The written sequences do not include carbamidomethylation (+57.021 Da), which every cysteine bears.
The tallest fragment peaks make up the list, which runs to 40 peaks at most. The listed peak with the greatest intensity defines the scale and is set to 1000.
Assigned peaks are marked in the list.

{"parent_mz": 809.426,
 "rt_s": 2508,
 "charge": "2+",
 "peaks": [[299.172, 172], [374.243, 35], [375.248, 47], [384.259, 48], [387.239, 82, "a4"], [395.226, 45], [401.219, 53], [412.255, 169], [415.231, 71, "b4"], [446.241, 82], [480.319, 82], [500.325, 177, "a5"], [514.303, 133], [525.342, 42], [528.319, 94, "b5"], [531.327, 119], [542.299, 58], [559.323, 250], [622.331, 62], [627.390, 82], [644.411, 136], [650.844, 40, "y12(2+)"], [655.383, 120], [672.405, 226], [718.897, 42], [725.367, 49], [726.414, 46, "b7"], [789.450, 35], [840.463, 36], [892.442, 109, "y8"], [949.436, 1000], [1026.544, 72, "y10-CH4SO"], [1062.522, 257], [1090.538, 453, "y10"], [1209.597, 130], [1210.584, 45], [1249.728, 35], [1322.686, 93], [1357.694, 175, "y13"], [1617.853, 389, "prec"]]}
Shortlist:
#1 LFGPLPTPAVAM(ox)MTR	50%
#2 LFGPLPTPAVAMM(ox)TR	40%

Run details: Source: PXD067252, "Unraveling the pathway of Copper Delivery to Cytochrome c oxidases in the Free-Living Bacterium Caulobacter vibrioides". Source species: Caulobacter vibrioides NA1000. The sample: strain: NA1000; material: whole cells. Enzyme: trypsin. MS used: timsTOF Pro.